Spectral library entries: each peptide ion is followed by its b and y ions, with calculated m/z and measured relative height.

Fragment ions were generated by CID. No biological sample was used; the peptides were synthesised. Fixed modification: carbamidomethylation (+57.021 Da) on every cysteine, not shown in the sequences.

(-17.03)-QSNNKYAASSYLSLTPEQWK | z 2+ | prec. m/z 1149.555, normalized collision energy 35
[
333.19 -> I=20 y2+
427.16 -> I=60 b4+
461.25 -> I=80 y3+
555.25 -> I=80 b5+
590.29 -> I=60 y4+
599.26 -> I=10 b11++
655.80 -> I=10 b12++
676.35 -> I=30 y11++
687.35 -> I=999 y5+
699.32 -> I=10 b13++
718.32 -> I=240 b6+
719.86 -> I=50 y12++
755.86 -> I=30 b14++
788.39 -> I=649 y6+
789.35 -> I=370 b7+
790.90 -> I=50 y14++
806.39 -> I=30 b15++
854.91 -> I=30 b16++
860.39 -> I=130 b8+
872.43 -> I=40 y15++
901.48 -> I=210 y7+
919.43 -> I=40 b17++
936.48 -> I=110 y16++
947.42 -> I=80 b9+
983.46 -> I=30 b18++
988.51 -> I=749 y8+
993.50 -> I=40 y17++
1034.45 -> I=40 b10+
1050.52 -> I=40 y18++
1076.50 -> I=120 b19++
1094.04 -> I=40 y19++
1101.59 -> I=350 y9+
1197.52 -> I=30 b11+
1264.66 -> I=270 y10+
1310.60 -> I=110 b12+
1351.69 -> I=290 y11+
1397.63 -> I=40 b13+
1438.72 -> I=659 y12+
1509.76 -> I=519 y13+
1510.72 -> I=380 b14+
1580.80 -> I=569 y14+
1611.76 -> I=220 b15+
1708.82 -> I=10 b16+
1743.86 -> I=330 y15+
1837.86 -> I=80 b17+
1965.92 -> I=50 b18+
]

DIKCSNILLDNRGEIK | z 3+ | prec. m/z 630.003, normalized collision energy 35
[
229.12 -> I=27 b2+
260.20 -> I=186 y2+
302.64 -> I=13 b5++
358.71 -> I=213 y6++
359.66 -> I=13 b6++
416.22 -> I=27 y7++
472.75 -> I=53 b8++
472.76 -> I=27 y8++
517.24 -> I=40 b4+
529.30 -> I=53 y9++
585.85 -> I=93 y10++
602.36 -> I=53 y5+
604.28 -> I=27 b5+
642.87 -> I=27 y11++
686.38 -> I=226 y12++
716.40 -> I=80 y6+
718.32 -> I=27 b6+
721.87 -> I=13 b12++
766.40 -> I=999 y13++
814.91 -> I=400 b14++
830.45 -> I=493 y14++
831.40 -> I=120 b7+
871.45 -> I=133 b15++
944.49 -> I=107 b8+
1057.57 -> I=40 b9+
1172.60 -> I=67 b10+
]

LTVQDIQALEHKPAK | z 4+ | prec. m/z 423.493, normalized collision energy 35
[
215.14 -> I=208 b2+
411.75 -> I=250 y7++
442.27 -> I=125 b4+
447.26 -> I=666 y8++
459.92 -> I=125 y12+++
526.63 -> I=708 y14+++
557.29 -> I=999 b5+
567.84 -> I=83 y10++
625.35 -> I=333 y11++
670.38 -> I=125 b6+
689.38 -> I=291 y12++
]

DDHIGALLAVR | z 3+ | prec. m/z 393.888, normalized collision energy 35
[
173.12 -> I=30 y3++
175.12 -> I=20 y1+
229.66 -> I=400 y4++
231.06 -> I=10 b2+
274.19 -> I=260 y2+
286.20 -> I=120 y5++
305.14 -> I=20 b6++
345.22 -> I=999 y3+
361.68 -> I=390 b7++
418.22 -> I=939 b8++
453.74 -> I=330 b9++
458.31 -> I=529 y4+
503.27 -> I=20 b10++
571.39 -> I=10 y5+
609.26 -> I=160 b6+
722.35 -> I=420 b7+
835.43 -> I=30 b8+
]

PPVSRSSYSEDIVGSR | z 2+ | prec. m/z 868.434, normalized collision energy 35
[
319.17 -> I=18 y3+
418.24 -> I=54 y4+
513.25 -> I=36 y9++
531.32 -> I=836 y5+
537.31 -> I=73 b5+
545.76 -> I=18 b10++
603.28 -> I=182 b11++
624.35 -> I=36 b6+
646.35 -> I=200 y6+
659.82 -> I=36 b12++
678.33 -> I=36 y12++
709.35 -> I=36 b13++
711.38 -> I=36 b7+
721.85 -> I=54 y13++
737.86 -> I=54 b14++
771.38 -> I=54 y14++
775.39 -> I=91 y7+
781.38 -> I=36 b15++
819.91 -> I=91 y15++
862.43 -> I=36 y8+
874.44 -> I=18 b8+
1025.49 -> I=54 y9+
1090.52 -> I=164 b10+
1112.52 -> I=91 y10+
1199.55 -> I=218 y11+
1205.54 -> I=999 b11+
1318.63 -> I=73 b12+
1417.70 -> I=73 b13+
1561.75 -> I=54 b15+
]